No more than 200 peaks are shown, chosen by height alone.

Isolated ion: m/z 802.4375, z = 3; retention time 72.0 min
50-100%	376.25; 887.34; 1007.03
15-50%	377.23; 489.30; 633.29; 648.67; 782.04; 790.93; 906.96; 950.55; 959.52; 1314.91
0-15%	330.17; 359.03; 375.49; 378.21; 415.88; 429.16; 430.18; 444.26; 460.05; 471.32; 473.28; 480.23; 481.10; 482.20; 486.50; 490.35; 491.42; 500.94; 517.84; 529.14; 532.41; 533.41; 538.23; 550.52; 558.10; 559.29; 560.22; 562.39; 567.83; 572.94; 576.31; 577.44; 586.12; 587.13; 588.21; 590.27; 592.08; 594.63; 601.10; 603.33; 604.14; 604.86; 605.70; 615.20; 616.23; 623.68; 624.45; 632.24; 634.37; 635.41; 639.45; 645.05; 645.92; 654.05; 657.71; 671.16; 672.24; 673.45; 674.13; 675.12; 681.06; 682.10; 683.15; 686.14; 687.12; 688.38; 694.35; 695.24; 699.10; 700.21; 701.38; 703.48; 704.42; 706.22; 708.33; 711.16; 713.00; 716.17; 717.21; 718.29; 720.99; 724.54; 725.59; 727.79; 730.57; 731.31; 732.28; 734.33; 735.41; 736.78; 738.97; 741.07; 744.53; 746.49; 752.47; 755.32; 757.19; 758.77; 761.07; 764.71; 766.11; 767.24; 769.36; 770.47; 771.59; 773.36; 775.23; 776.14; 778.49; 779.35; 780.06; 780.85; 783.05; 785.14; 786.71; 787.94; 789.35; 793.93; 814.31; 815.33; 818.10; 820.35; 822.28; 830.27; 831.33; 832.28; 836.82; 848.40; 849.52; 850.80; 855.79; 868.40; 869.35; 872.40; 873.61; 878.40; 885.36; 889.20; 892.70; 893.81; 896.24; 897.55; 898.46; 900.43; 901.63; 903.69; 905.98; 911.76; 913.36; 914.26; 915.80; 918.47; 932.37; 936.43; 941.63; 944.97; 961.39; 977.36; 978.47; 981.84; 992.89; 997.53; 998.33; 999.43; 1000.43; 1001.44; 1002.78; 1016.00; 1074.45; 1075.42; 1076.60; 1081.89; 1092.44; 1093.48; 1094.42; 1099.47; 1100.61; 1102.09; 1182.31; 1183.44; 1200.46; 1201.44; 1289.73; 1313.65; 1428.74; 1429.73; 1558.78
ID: [TMT6plex]-LTDPTGWVTIDENTGSIK[TMT6plex], confident
Modified residues: a TMT 6/10/11-plex tag on the N-terminus and a TMT 6/10/11-plex tag on K18
Chemical formula: C101[13C]8H175N23[15N]2O35
Theoretical neutral mass: 2404.2892 Da
Precursor mass error: +0.6 ppm
Backbone bonds with an ion: 11 of 17
Protein match: Desmocollin-2 (DSC2, Q02487)
Position in protein: 511-528
Species: Homo sapiens
Explained peaks:
ion	m/z
y1	376.25
y2	489.30
y3	576.31
y4	633.29
y5	734.33
y6	848.40
y8	1092.44
b6	814.31
b7	1000.43
b8	1099.47
b9(2+)	601.10
b10	1313.65
b12(2+)	779.35
b14(2+)	887.34
b17(2+)	1016.00
y8-18	1074.45
y1 iso1	377.23
y2 iso1	490.35
y3 iso1	577.44
y4 iso1	634.37
b6 iso1	815.33
y6 iso1	849.52
y8 iso1	1093.48

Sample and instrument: The analysed material came from Homo sapiens. Sample details: material: cells (streptavidin-enriched proximity-labeled proteins); genotype: doxycycline-inducible AT1R-APEX overexpression; extract: biotin-streptavidin enrichment; method: TMT multiplexed labeling, Orbitrap. Proteolytic enzyme: trypsin. Fragmentation was carried out by CID. Expect fragment mass errors of up to 0.5 m/z.